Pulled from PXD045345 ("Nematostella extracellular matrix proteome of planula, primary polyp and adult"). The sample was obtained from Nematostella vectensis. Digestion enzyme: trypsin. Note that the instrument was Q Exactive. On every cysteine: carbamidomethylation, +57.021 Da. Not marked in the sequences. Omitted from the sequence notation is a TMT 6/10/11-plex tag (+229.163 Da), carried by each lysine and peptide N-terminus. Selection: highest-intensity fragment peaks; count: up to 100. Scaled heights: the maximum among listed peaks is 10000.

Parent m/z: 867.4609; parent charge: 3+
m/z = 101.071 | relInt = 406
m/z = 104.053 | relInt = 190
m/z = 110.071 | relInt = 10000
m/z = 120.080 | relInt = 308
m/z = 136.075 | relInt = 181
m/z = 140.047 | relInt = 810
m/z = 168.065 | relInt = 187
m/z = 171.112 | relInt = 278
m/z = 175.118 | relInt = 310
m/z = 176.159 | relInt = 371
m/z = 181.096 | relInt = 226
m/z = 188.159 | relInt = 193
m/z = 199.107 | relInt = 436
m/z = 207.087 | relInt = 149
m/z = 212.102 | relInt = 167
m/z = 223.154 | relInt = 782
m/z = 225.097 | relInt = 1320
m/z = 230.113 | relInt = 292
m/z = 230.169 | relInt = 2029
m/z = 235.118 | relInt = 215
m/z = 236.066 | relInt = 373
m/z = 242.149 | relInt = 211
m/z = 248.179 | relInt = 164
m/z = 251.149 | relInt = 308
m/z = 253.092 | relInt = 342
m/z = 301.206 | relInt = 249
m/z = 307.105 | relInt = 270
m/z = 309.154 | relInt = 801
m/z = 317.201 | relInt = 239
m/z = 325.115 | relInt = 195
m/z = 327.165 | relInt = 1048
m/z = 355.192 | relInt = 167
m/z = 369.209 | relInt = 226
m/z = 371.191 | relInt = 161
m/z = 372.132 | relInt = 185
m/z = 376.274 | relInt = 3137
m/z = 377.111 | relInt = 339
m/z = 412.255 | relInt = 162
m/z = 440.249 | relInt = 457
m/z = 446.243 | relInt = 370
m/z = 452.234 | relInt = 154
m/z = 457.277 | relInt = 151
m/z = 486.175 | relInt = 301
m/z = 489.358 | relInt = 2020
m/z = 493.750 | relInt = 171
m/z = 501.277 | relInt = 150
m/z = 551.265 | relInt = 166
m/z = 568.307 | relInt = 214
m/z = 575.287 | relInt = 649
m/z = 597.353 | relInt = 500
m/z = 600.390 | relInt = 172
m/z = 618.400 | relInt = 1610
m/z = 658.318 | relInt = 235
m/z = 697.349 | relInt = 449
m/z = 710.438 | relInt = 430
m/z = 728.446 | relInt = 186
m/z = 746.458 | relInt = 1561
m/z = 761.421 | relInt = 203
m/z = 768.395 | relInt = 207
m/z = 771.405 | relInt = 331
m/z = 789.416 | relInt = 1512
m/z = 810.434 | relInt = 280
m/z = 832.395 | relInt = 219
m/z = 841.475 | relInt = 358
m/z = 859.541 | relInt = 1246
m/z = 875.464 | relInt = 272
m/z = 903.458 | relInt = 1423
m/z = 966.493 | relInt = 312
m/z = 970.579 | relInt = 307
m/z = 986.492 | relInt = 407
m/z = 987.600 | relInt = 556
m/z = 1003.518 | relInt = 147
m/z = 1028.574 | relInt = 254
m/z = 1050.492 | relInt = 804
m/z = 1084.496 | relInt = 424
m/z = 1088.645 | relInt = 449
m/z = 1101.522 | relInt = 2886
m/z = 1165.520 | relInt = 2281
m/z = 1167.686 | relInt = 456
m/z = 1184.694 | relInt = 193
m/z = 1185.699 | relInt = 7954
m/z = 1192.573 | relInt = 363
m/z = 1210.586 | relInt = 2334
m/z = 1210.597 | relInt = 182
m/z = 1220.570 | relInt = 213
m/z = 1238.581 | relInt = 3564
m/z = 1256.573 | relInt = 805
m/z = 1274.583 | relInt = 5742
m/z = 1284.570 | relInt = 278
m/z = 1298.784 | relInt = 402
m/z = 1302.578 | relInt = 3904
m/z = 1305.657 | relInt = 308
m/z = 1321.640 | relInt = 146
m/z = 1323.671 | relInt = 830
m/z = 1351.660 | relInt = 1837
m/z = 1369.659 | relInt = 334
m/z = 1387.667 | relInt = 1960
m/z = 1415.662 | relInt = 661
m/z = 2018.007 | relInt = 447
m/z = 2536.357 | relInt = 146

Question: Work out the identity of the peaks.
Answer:
110.07: H immonium
1185.70: y8
1274.58: a9
1302.58: b9
1238.58: b9-CH4SO
376.27: y1
1101.52: b8-CH4SO
1165.52: b8
230.17: tag ion
489.36: y2
1387.67: a10
1351.66: b10-CH4SO
618.40: y3
746.46: y4
789.42: b5
903.46: b6
225.10: internal-DH-CO
859.54: y5
327.17: internal-PTQ
1050.49: b7
309.15: internal-PTQ-H2O
223.15: internal-HI-CO
1415.66: b10
575.29: b3
987.60: y6
440.25: internal-IPTQ
1167.69: y8-H2O
697.35: internal-PTQLQE
1088.65: y7
199.11: internal-PT
986.49: b7-CH4SO
101.07: Q immonium
1298.78: y9
446.24: b2
253.09: internal-DH
377.11: internal-NM[+15.9949]D
771.41: b5-H2O
251.15: internal-HI
970.58: y6-NH3
230.11: internal-TQ
171.11: internal-PT-CO
1284.57: b9-H2O
875.46: a6
317.20: b1
658.32: b4-H2O
181.10: internal-PT-H2O
568.31: internal-PTQLQ
242.15: internal-QL
761.42: a5
104.05: M immonium
728.45: y4-H2O
600.39: y3-H2O
212.10: internal-TQ-H2O
371.19: internal-LQE

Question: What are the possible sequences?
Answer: SEETLNM[+15.9949]DHIPTQLQEIK 0.99

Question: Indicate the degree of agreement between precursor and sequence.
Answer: From the calculated m/z, 867.4596, an error of +1.5 ppm follows.

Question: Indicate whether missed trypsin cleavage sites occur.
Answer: The peptide contains none.

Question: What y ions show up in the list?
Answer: y1, y2, y3, y4, y5, y6, y7, y8 and y9.